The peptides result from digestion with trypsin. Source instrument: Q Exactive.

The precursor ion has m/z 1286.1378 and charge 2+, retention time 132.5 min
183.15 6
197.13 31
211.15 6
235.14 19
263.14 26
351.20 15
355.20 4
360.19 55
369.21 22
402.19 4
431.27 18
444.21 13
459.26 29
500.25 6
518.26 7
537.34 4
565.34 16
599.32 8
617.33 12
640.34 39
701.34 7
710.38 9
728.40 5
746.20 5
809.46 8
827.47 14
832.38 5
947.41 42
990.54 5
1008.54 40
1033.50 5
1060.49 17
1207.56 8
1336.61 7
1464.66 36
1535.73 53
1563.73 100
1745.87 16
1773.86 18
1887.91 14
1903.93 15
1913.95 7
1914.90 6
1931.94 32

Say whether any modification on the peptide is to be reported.
No.

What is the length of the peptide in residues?
Peptide length = 22 residues.

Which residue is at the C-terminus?
Tyrosine [Y].

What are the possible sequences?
{"MRNEAVMDLFEQVPIGTPVYVY": "secure"}

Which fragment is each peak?
b13 (1563.73), PVY internal (360.19), a13 (1535.73), b8 (947.41), y9 (1008.54), y5 (640.34), b12 (1464.66), b17 (1931.94), VP internal (197.13), PVYV internal (459.26), y2-H2O (263.14), PIGT internal (369.21), b15 (1773.86), b9 (1060.49), a15 (1745.87), PIGTPV internal (565.34), a17 (1903.93), y3 (444.21), b10 (1207.56), b11 (1336.61), LFEQ internal (518.26), b6 (701.34), b17-NH3 (1914.90), PI-CO internal (183.15), PI internal (211.15), b7 (832.38), y9-H2O (990.54), b3 (402.19), GTPV internal (355.20)